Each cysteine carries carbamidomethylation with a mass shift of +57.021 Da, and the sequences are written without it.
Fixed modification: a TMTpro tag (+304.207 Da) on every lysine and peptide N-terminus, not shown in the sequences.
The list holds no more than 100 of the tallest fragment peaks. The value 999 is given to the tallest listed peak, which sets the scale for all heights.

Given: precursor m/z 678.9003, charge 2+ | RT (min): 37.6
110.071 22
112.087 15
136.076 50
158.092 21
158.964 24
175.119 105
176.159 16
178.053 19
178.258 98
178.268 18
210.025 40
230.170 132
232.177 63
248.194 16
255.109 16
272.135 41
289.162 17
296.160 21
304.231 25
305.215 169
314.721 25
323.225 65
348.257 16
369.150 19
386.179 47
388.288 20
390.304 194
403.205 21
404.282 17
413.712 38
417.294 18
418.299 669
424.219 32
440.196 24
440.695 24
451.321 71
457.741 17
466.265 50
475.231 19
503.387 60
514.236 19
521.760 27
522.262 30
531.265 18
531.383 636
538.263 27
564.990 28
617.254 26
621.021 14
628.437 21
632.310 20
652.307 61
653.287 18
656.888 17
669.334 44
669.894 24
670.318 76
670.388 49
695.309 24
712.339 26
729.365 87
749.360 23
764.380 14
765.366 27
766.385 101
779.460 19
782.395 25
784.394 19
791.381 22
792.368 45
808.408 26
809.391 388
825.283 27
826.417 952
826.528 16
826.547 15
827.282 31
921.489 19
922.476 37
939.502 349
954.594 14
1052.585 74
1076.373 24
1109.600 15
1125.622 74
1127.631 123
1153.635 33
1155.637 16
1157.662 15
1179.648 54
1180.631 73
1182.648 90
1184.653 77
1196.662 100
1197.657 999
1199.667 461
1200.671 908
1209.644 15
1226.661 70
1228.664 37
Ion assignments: {"y1 +R": 175.119, "y2 +N": 289.162, "y3 +N": 403.205, "y4 +Q": 531.265, "y5 +T": 632.310, "y6 +P": 729.365, "y7 +P": 826.417, "y7++": 413.712, "y8 +L": 939.502, "b1 +L": 418.299, "b2 +L": 531.383, "b3 +P": 628.437, "b6 +PTQ": 954.594, "y1-NH3": 158.092, "y2-NH3": 272.135, "y3-NH3": 386.179, "y4-NH3": 514.236, "y6-NH3": 712.339, "y7-H2O": 808.408, "y7-NH3": 809.391, "y8-H2O": 921.489, "y8-NH3": 922.476, "a1": 390.304, "a2": 503.387, "precursor-H2O++": 669.894, "precursor-NH3++": 670.388, "PPT internal": 296.160, "PPTQ internal": 424.219, "PPTQN internal": 538.263, "PPTQNN internal": 652.307, "imm R-NH3": 112.087, "cleaved tag": 305.215}
Candidate: LLPPTQNNR
Confidence: high
Modified residues: only the fixed ones
Elemental formula: C53[13C]7H102N16[15N]2O17
Theoretical neutral mass: 1355.7846 Da
Error: +1.1 ppm
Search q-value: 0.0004
Organism: Mus musculus
Neutral mass: 1355.786 Da
Order not fixed by the main ion series: none

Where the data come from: The sample was obtained from Mus musculus. Proteins were cut into peptides with trypsin. MS/MS on Orbitrap Fusion Lumos, fragmentation by HCD.